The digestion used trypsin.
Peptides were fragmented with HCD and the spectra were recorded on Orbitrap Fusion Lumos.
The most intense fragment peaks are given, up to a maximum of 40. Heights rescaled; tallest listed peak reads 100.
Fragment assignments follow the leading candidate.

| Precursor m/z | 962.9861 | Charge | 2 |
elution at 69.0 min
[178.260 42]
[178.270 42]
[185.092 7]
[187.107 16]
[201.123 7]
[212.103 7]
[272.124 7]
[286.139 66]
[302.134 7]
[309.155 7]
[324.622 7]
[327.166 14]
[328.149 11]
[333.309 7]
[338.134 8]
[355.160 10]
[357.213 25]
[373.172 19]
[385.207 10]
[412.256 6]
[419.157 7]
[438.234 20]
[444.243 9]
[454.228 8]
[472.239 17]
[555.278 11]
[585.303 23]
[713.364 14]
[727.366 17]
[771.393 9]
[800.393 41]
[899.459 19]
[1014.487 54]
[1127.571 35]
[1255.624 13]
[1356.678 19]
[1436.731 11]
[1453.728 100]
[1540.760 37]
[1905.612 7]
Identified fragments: 438.234 y4; 585.303 y5; 713.364 y6; 800.393 y7; 899.459 y8; 1014.487 y9; 1127.571 y10; 1255.624 y11; 1356.678 y12; 1453.728 y13; 727.366 y13^2; 1540.760 y14; 286.139 b3; 385.207 b4; 472.239 b5; 555.278 y10-18^2; 454.228 b5-18; 357.213 a4; 444.243 a5; 185.092 int SP; 187.107 int VS; 272.124 int GDV; 302.134 int DVS; 309.155 int PTQ-18; 327.166 int PTQ
Rank 1: LGDVSPTQIDVSQFGSFK
Posterior probability: 0.99
Mods: none; Chemical formula: C86H133N21O29; Monoisotopic mass: 1923.9578 Da; Matched intensity: 75%; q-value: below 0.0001; Protein: Microtubule associated protein 1B (MAP1B, A0A096NBM8); Location: 1613-1630; Observed mass: 1923.958 Da